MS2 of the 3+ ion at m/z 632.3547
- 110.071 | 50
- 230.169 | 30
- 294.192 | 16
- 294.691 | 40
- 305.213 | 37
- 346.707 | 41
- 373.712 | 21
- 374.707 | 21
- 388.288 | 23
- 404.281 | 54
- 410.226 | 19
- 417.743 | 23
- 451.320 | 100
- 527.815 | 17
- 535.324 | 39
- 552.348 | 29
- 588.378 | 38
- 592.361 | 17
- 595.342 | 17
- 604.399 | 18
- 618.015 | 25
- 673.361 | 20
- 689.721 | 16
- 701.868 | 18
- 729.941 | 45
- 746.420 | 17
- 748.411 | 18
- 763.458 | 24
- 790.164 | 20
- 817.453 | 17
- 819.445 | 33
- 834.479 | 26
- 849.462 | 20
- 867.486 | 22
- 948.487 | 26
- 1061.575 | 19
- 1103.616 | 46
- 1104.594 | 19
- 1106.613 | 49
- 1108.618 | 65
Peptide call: (tmtpro)-VMR(cit)AALEAC(cam)HK(tmtpro)
Assignment confidence: 70%
Competing matches: other [30%]
Identified fragments:
y_1+ 451.320
y_2+ 588.378
y_2++ 294.691
y_3+ 748.411
y_3++ 374.707
y_4+ 819.445
y_4++ 410.226
y_5+ 948.487
y_6+ 1061.575
b_1+ 404.281
b_2+ 535.324
b_3++ 346.707
b_5+ 834.479
b_5++ 417.743
b_4-NH3+ 746.420
b_4-NH3++ 373.712
b_5-NH3+ 817.453
imm(H) 110.071
whole tag 305.213

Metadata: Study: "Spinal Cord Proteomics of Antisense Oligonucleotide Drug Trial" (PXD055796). organism=Homo sapiens. Sample details: run type: fraction series; material: spinal cord tissue; extract: high-pH reversed-phase peptide fraction; fraction: 06. The digesting enzyme was trypsin. Spectra were recorded on Orbitrap Astral using HCD fragmentation.